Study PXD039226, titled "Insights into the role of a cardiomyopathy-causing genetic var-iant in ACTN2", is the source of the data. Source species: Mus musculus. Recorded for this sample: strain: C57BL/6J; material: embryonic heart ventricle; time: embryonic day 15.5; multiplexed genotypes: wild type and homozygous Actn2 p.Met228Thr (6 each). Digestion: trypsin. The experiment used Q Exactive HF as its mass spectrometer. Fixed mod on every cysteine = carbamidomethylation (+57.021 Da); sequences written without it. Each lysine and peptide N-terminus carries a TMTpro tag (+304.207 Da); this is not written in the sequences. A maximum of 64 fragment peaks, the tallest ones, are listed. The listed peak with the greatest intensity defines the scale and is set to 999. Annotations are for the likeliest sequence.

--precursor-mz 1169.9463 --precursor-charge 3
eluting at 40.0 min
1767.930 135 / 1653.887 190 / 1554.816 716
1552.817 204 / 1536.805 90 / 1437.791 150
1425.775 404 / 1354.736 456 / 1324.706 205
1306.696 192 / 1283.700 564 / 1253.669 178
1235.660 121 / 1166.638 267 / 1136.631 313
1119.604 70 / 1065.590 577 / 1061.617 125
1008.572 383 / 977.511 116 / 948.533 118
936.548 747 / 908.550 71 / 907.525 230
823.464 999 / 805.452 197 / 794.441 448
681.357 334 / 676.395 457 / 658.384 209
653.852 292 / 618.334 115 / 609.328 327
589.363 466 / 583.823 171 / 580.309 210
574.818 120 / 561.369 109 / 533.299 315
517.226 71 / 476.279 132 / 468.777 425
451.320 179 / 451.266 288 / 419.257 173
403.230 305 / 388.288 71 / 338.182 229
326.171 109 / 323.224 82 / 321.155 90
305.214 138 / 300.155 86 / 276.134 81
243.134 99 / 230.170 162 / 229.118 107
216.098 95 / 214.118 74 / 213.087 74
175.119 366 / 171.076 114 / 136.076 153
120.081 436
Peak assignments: [(175.119, "y1"), (338.182, "y2"), (451.266, "y3"), (580.309, "y4"), (681.357, "y5"), (794.441, "y6"), (907.525, "y7"), (1008.572, "y8"), (1136.631, "y9"), (1283.700, "y10"), (1354.736, "y11"), (1425.775, "y12"), (1554.816, "y13"), (1653.887, "y14"), (1767.930, "y15"), (419.257, "b1"), (476.279, "b2"), (589.363, "b3"), (676.395, "b4"), (823.464, "b5"), (936.548, "b6"), (1065.590, "b7"), (1166.638, "b8"), (1253.669, "b9"), (1324.706, "b10"), (1437.791, "b11"), (1552.817, "b12"), (321.155, "y2-NH3"), (1119.604, "y9-NH3"), (1536.805, "y13-H2O"), (658.384, "b4-H2O"), (805.452, "b5-H2O"), (1235.660, "b9-H2O"), (1306.696, "b10-H2O"), (561.369, "a3"), (908.550, "a6"), (214.118, "internal-NV"), (216.098, "internal-TN"), (229.118, "internal-LD"), (243.134, "internal-IE"), (276.134, "internal-FQ"), (300.155, "internal-ALD"), (120.081, "imm F"), (136.076, "imm Y"), (305.214, "whole tag")]
Candidates, best first:
* NGLSFIETSALDSTNVEAAFQTILTEIYR | 0.99
Modified residues: only the fixed ones; Elemental formula: C150[13C]7H248N36[15N]2O52; Mass error: +1.9 ppm; Matched intensity: 79%; Protein: Ras-related protein Rab-11A (Rab11a, P62492); Protein positions: 146-174; Observed mass: 3506.817 Da